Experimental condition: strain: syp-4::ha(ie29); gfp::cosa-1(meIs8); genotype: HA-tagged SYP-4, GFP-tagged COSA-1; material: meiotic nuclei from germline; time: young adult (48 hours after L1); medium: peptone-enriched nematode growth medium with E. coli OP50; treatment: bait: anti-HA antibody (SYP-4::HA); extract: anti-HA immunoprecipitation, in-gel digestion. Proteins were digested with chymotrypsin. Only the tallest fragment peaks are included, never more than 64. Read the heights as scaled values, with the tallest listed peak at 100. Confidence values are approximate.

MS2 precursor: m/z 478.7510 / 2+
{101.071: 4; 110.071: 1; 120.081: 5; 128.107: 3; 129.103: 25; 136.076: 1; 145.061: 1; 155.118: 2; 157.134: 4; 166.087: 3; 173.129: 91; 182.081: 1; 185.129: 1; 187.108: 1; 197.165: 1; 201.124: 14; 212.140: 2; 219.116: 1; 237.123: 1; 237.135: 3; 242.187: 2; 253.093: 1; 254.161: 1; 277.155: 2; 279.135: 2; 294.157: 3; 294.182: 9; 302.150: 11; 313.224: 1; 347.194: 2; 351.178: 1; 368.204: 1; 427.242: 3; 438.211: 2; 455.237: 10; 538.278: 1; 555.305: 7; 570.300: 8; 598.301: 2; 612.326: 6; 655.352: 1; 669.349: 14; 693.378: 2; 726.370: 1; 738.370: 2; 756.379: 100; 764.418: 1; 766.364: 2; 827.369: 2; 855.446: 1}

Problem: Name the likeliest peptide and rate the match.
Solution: TVSGGPRPW
Match confidence: 0.99

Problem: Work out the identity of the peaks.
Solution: 302.150 y2; 555.305 y4; 612.326 y5; 669.349 y6; 756.379 y7; 855.446 y8; 201.124 b2; 655.352 b7; 538.278 y4-NH3; 738.370 y7-H2O; 173.129 a2; 145.061 int SG; 187.108 int VS; 254.161 int PR; 368.204 int GGPR

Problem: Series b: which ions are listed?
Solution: b2 and b7.